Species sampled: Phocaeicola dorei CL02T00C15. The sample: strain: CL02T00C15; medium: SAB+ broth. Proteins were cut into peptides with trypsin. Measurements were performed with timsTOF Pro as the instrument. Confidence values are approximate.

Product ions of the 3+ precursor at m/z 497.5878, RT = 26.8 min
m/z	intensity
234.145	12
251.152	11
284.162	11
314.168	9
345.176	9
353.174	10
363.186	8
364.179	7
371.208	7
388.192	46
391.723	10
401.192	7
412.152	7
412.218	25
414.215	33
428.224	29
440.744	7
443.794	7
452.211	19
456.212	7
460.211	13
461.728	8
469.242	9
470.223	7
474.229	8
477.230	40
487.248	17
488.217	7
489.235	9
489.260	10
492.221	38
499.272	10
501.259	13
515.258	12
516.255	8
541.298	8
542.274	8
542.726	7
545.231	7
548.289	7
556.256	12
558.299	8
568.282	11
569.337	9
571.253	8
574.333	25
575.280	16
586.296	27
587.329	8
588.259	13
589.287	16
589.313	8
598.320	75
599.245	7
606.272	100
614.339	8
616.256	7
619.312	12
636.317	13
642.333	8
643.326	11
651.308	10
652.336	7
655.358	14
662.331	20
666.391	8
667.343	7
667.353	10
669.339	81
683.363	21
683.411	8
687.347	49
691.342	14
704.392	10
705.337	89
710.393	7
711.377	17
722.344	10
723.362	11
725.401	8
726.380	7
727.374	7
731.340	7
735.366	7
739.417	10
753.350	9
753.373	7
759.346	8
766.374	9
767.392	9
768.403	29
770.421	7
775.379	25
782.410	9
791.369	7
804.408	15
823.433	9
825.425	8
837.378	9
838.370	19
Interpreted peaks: 234.145: y2, 363.186: y3, 477.230: y4, 606.272: y5, 705.337: y6, 353.174: y6++, 804.408: y7, 251.152: b2, 414.215: b3, 515.258: b4, 586.296: b5, 687.347: b6, 345.176: y3-H2O, 460.211: y4-NH3, 588.259: y5-H2O, 568.282: b5-H2O, 669.339: b6-H2O, 768.403: b7-H2O, 558.299: a5
Putative IDs:
1. IHYTATVVENESK (99%)
Chemical formula: C65H103N17O23
Monoisotopic mass: 1489.7413 Da
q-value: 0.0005
Measured neutral mass: 1489.742 Da
Order not shown by the fragments: I1-H2, S12-K13